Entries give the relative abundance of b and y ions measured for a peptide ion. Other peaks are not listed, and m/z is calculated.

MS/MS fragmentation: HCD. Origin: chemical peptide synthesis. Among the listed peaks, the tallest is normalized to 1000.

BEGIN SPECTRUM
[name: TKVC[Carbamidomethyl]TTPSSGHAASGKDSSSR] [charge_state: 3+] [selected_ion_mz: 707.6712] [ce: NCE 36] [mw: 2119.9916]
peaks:
175.119 (Intensität 80) y1
230.150 (Intensität 610) b2
329.218 (Intensität 400) b3
412.199 (Intensität 30) y8 2+
436.215 (Intensität 560) y4
483.236 (Intensität 60) y10 2+
489.249 (Intensität 30) b4
551.242 (Intensität 110) y5
551.765 (Intensität 160) y11 2+
578.774 (Intensität 70) b11 2+
580.276 (Intensität 70) y12 2+
614.293 (Intensität 40) b12 2+
623.792 (Intensität 60) y13 2+
667.308 (Intensität 90) y14 2+
679.337 (Intensität 50) y6
715.835 (Intensität 1000) y15 2+
736.358 (Intensität 240) y7
766.358 (Intensität 220) y16 2+
785.886 (Intensität 30) b16 2+
816.882 (Intensität 170) y17 2+
823.390 (Intensität 400) y8
894.428 (Intensität 620) y9
896.898 (Intensität 340) y18 2+
946.432 (Intensität 310) y19 2+
965.465 (Intensität 620) y10
1019.483 (Intensität 60) b10
1102.524 (Intensität 130) y11
1159.545 (Intensität 120) y12
1246.577 (Intensität 80) y13
1333.609 (Intensität 70) y14
1430.662 (Intensität 370) y15
1632.757 (Intensität 40) y17
1685.791 (Intensität 40) b17
END SPECTRUM

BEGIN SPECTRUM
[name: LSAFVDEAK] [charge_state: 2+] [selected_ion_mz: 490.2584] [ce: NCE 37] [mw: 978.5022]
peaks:
147.113 (Intensität 550) y1
201.123 (Intensität 590) b2
218.150 (Intensität 800) y2
272.160 (Intensität 70) b3
347.193 (Intensität 570) y3
354.682 (Intensität 50) y6 2+
462.219 (Intensität 1000) y4
561.288 (Intensität 820) y5
708.356 (Intensität 510) y6
779.393 (Intensität 430) y7
866.425 (Intensität 500) y8
END SPECTRUM

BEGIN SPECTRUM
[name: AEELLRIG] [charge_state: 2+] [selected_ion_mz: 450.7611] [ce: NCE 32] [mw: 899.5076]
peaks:
189.123 (Intensität 40) y2
201.087 (Intensität 390) b2
330.130 (Intensität 100) b3
345.224 (Intensität 180) y3
443.214 (Intensität 10) b4
458.309 (Intensität 370) y4
571.393 (Intensität 430) y5
700.435 (Intensität 1000) y6
712.399 (Intensität 40) b6
829.478 (Intensität 80) y7
END SPECTRUM

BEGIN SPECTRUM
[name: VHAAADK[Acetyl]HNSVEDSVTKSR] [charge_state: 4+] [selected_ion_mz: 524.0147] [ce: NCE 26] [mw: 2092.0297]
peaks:
237.135 (Intensität 420) b2
246.150 (Intensität 70) y4 2+
262.151 (Intensität 40) y2
295.685 (Intensität 20) y5 2+
308.172 (Intensität 100) b3
339.201 (Intensität 230) y6 2+
379.209 (Intensität 20) b4
390.246 (Intensität 50) y3
396.714 (Intensität 40) y7 2+
436.722 (Intensität 50) b8 2+
450.246 (Intensität 10) b5
453.560 (Intensität 30) y12 3+
461.235 (Intensität 40) y8 2+
491.294 (Intensität 260) y4
493.744 (Intensität 40) b9 2+
501.899 (Intensität 10) b14 3+
510.262 (Intensität 590) y13 3+
510.770 (Intensität 30) y9 2+
537.260 (Intensität 40) b10 2+
548.604 (Intensität 40) y14 3+
554.286 (Intensität 80) y10 2+
565.273 (Intensität 180) b6
572.283 (Intensität 100) y15 3+
586.794 (Intensität 20) b11 2+
590.362 (Intensität 40) y5
595.962 (Intensität 220) y16 3+
611.307 (Intensität 180) y11 2+
619.641 (Intensität 1000) y17 3+
651.315 (Intensität 40) b12 2+
665.328 (Intensität 50) y18 3+
677.394 (Intensität 40) y6
679.837 (Intensität 60) y12 2+
708.829 (Intensität 150) b13 2+
735.378 (Intensität 10) b7
752.345 (Intensität 90) b14 2+
764.889 (Intensität 10) y13 2+
792.421 (Intensität 40) y7
822.403 (Intensität 10) y14 2+
857.921 (Intensität 60) y15 2+
921.464 (Intensität 50) y8
END SPECTRUM

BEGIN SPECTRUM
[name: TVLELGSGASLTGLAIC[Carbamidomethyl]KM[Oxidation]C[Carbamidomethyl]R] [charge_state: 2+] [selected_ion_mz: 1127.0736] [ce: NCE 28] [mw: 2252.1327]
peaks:
175.119 (Intensität 105) y1
201.123 (Intensität 526) b2
314.207 (Intensität 386) b3
443.250 (Intensität 1000) b4
482.185 (Intensität 228) y3
556.334 (Intensität 298) b5
610.280 (Intensität 298) y4
770.311 (Intensität 702) y5
820.899 (Intensität 351) y15 2+
828.446 (Intensität 298) b9
849.410 (Intensität 456) y16 2+
883.395 (Intensität 404) y6
905.952 (Intensität 702) y17 2+
954.432 (Intensität 842) y7
970.474 (Intensität 368) y18 2+
1027.016 (Intensität 772) y19 2+
1067.516 (Intensität 211) y8
1124.537 (Intensität 930) y9
1225.585 (Intensität 825) y10
1299.715 (Intensität 263) b14
1338.669 (Intensität 351) y11
1425.701 (Intensität 790) y12
1553.760 (Intensität 438) y14
1640.792 (Intensität 298) y15
1697.813 (Intensität 790) y16
END SPECTRUM

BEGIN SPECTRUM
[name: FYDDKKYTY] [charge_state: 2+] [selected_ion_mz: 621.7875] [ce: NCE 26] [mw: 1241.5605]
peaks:
182.081 (Intensität 169) y1
311.139 (Intensität 292) b2
409.208 (Intensität 22) y6 2+
426.166 (Intensität 146) b3
446.192 (Intensität 34) y3
466.722 (Intensität 292) y7 2+
480.727 (Intensität 34) b7 2+
531.251 (Intensität 326) b8 2+
541.193 (Intensität 101) b4
548.253 (Intensität 674) y8 2+
574.287 (Intensität 124) y4
669.288 (Intensität 22) b5
702.382 (Intensität 180) y5
797.383 (Intensität 101) b6
817.409 (Intensität 202) y6
932.436 (Intensität 1000) y7
960.446 (Intensität 225) b7
1061.494 (Intensität 112) b8
1095.499 (Intensität 191) y8
END SPECTRUM

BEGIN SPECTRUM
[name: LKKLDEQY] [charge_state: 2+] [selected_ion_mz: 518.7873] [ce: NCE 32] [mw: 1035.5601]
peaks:
182.081 (Intensität 1000) y1
242.186 (Intensität 350) b2
299.700 (Intensität 40) b5 2+
310.140 (Intensität 130) y2
364.221 (Intensität 90) b6 2+
370.281 (Intensität 150) b3
428.250 (Intensität 350) b7 2+
439.182 (Intensität 50) y3
462.245 (Intensität 120) y7 2+
483.365 (Intensität 200) b4
554.209 (Intensität 20) y4
598.392 (Intensität 320) b5
667.293 (Intensität 30) y5
727.435 (Intensität 320) b6
795.388 (Intensität 720) y6
855.493 (Intensität 330) b7
923.483 (Intensität 330) y7
END SPECTRUM

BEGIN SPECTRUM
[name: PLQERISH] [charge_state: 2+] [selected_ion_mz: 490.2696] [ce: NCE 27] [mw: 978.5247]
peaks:
156.077 (Intensität 860) y1
211.144 (Intensität 300) b2
243.109 (Intensität 150) y2
339.203 (Intensität 100) b3
385.201 (Intensität 90) y6 2+
441.743 (Intensität 270) y7 2+
512.294 (Intensität 90) y4
641.337 (Intensität 270) y5
737.430 (Intensität 150) b6
769.395 (Intensität 1000) y6
824.462 (Intensität 320) b7
882.479 (Intensität 350) y7
END SPECTRUM

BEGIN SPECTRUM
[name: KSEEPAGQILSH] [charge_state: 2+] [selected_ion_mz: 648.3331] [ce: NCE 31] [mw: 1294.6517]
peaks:
156.077 (Intensität 1000) y1
216.134 (Intensität 115) b2
243.109 (Intensität 884) y2
345.177 (Intensität 115) b3
356.193 (Intensität 308) y3
411.727 (Intensität 77) y8 2+
469.277 (Intensität 154) y4
474.219 (Intensität 231) b4
571.272 (Intensität 38) b5
654.357 (Intensität 115) y6
725.394 (Intensität 115) y7
822.447 (Intensität 769) y8
827.389 (Intensität 231) b8
940.473 (Intensität 192) b9
951.489 (Intensität 77) y9
1053.557 (Intensität 269) b10
1080.532 (Intensität 115) y10
1140.589 (Intensität 269) b11
1167.564 (Intensität 308) y11
END SPECTRUM

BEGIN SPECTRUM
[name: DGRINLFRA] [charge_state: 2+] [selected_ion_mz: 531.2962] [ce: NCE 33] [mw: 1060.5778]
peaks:
173.056 (Intensität 20) b2
246.156 (Intensität 20) y2
329.157 (Intensität 40) b3
393.224 (Intensität 40) y3
473.783 (Intensität 1000) y8 2+
486.772 (Intensität 80) b8 2+
506.309 (Intensität 40) y4
556.284 (Intensität 30) b5
620.352 (Intensität 80) y5
669.368 (Intensität 60) b6
733.436 (Intensität 60) y6
816.436 (Intensität 30) b7
END SPECTRUM